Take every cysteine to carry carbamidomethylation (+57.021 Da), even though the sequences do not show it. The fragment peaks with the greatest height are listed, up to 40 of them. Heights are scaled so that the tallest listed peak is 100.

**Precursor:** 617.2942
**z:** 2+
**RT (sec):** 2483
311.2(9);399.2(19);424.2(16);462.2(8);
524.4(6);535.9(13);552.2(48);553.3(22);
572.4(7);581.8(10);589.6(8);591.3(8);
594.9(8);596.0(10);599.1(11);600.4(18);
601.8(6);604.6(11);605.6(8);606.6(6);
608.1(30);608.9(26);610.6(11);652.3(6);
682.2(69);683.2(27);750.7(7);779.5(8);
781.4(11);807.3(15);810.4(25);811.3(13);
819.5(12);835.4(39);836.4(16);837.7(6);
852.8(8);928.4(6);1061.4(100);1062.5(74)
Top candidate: FYLQGPEPEPG
Estimated confidence: confident
PTMs: none; Calculated monoisotopic mass: 1232.5714 Da; Intensity explained: 70%; Bond coverage: 5 of 10; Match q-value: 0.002; Protein: Laminin subunit alpha-5 (LAMA5, O15230); Residues: 2764-2774; Protein's organism: Homo sapiens; Cleavage: one end was not made by the enzyme; Stretches of unproven order: F1-Y2, G5-E7, P8-E9, P10-G11
Explained peaks: 399.2 (y4) | 682.2 (y7) | 810.4 (y8) | 311.2 (b2) | 424.2 (b3) | 552.2 (b4) | 835.4 (b7) | 1061.4 (b9) | 591.3 (b5-H2O) | 807.3 (a7) | 608.1 (prec-H2O++) | 553.3 (b4 13C) | 683.2 (y7 13C) | 811.3 (y8 13C) | 836.4 (b7 13C) | 1062.5 (b9 13C)

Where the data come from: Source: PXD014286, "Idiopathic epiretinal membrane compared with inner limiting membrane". The biological material was derived from Homo sapiens. Experimental condition: material: epiretinal membrane; clinical group: idiopathic epiretinal membrane. Peptides were produced with trypsin as the protease. Setup: Orbitrap Fusion, CID. Low-resolution MS/MS; allow 0.5 m/z on fragment masses.